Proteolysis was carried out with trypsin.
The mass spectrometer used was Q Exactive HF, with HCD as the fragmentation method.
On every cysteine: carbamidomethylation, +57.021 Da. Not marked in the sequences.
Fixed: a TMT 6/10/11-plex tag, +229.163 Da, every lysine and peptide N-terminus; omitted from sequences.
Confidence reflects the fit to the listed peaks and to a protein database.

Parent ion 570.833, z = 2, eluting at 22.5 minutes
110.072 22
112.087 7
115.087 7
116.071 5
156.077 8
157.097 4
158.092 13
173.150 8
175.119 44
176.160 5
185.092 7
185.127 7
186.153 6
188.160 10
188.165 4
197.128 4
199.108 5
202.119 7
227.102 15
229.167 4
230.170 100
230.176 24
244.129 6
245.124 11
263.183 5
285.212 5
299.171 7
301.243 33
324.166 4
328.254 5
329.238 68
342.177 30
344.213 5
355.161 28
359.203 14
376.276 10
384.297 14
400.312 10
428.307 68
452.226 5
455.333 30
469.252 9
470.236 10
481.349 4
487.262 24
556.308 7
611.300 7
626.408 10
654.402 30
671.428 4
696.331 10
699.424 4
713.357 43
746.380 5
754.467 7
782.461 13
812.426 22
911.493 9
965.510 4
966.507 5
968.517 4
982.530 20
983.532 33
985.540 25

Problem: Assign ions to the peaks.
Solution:
- y1, 175.119
- y3, 359.203
- y4, 487.262
- y6, 713.357
- y7, 812.426
- b1, 329.238
- b2, 428.307
- b4, 654.402
- b5, 782.461
- y1-NH3, 158.092
- y2-NH3, 245.124
- y3-NH3, 342.177
- y4-H2O, 469.252
- y4-NH3, 470.236
- y6-NH3, 696.331
- a1, 301.243
- a2, 400.312
- a4, 626.408
- a5, 754.467
- PS-CO internal, 157.097
- PS internal, 185.092
- VP internal, 197.128
- PE-CO internal, 199.108
- PE internal, 227.102
- PEQ internal, 355.161
- R-NH3 immonium, 112.087
- intact tag, 230.170

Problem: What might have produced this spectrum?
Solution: VVPEQPSR - high, 99%